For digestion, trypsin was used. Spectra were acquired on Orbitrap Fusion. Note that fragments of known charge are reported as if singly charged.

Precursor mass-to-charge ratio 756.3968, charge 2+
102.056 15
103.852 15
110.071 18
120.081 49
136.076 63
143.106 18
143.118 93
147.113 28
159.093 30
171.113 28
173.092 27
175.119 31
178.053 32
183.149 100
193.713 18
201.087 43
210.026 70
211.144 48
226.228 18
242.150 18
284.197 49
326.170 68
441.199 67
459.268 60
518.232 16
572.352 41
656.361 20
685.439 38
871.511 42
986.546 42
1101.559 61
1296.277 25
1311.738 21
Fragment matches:
326.170: PLD internal
441.199: PLDD internal
1101.559: y9
459.268: y4
284.197: LLG internal
201.087: b2
871.511: y7
986.546: y8
572.352: y5
685.439: y6
175.119: y1
159.093: imm W
173.092: a2
656.361: y11^2+
102.056: a1
First choice: EAPLDDWLLGQVR
Match confidence: 0.99
Mods: none; Monoisotopic mass: 1510.7780 Da; Mass error: +0.7 ppm; Explained intensity: 48%; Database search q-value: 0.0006; Neutral mass: 1510.779 Da; Order taken from the database: E1-A2, P3-L4, G10-V12